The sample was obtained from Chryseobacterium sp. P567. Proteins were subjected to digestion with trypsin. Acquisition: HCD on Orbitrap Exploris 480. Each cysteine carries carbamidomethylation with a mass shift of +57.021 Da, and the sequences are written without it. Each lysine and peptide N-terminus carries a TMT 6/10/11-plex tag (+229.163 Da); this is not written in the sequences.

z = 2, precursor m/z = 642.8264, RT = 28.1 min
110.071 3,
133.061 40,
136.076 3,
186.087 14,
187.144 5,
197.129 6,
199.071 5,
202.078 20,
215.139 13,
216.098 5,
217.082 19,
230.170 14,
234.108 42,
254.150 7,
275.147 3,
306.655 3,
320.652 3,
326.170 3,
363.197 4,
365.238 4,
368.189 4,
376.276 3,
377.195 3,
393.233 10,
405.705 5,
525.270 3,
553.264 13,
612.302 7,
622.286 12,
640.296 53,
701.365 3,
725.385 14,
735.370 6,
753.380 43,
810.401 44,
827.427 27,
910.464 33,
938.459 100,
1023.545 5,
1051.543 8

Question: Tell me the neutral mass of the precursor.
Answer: 1283.638 Da, i.e. (m/z − 1.00728) × 2.

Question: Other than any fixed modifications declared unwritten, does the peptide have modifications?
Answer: No, none to report.

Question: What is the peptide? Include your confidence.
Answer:
- YCSLGQITN [99%]

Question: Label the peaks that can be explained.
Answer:
133.061 y1
234.108 y2
393.233 b1
553.264 b2
640.296 b3
753.380 b4
810.401 b5
938.459 b6
1051.543 b7
216.098 y2-H2O
217.082 y2-NH3
622.286 b3-H2O
735.370 b4-H2O
365.238 a1
525.270 a2
612.302 a3
725.385 a4
910.464 a6
1023.545 a7
186.087 internal GQ
187.144 internal IT-CO
197.129 internal IT-H2O
215.139 internal IT
136.076 imm. Y
230.170 cleaved tag

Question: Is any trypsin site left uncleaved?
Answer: No site was missed.

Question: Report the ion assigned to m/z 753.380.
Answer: The ion b4 gives the peak at m/z 753.380; it corresponds to the first 4 residues (YCSL), charge 1+.